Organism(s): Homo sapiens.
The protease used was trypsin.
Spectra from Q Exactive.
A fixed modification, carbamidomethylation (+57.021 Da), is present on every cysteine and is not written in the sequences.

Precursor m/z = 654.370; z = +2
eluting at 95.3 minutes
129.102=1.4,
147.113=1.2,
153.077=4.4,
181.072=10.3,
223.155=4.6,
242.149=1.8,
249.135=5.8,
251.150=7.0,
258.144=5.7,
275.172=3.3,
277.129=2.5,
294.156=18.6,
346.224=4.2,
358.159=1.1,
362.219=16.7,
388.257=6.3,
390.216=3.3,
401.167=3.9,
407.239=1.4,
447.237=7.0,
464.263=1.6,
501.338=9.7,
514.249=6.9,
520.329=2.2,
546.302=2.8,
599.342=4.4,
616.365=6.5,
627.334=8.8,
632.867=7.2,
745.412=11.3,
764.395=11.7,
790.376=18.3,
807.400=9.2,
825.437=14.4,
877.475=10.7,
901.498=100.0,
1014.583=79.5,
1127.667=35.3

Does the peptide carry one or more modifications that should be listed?
Yes, the peptide has carbamylation on the N-terminus.

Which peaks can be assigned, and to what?
y1 +K 147.11, y2 +Q 275.17, y3 +L 388.26, y4 +L 501.34, y5 +D 616.37, y6 +E 745.41, y8 +GV 901.50, y9 +L 1014.58, y10 +L 1127.67, b1 +(+43.01)-H 181.07, b2 +L 294.16, b3 +L 407.24, b4 +G 464.26, b7 +VED 807.40, y1-H2O 129.10, y2-NH3 258.14, y5-NH3 599.34, a1 153.08, int LQ 242.15, int EDL 358.16, int GVED 401.17

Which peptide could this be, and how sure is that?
{"(+43.01)-HLLGVEDLLQK": "good, 90%"}

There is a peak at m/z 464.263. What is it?
That peak, m/z 464.263, is b4: the first 4 residues (HLLG), charge 1+.

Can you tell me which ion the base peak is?
Identity of m/z 901.498: y8 - the last 8 residues (GVEDLLQK), charge 1+.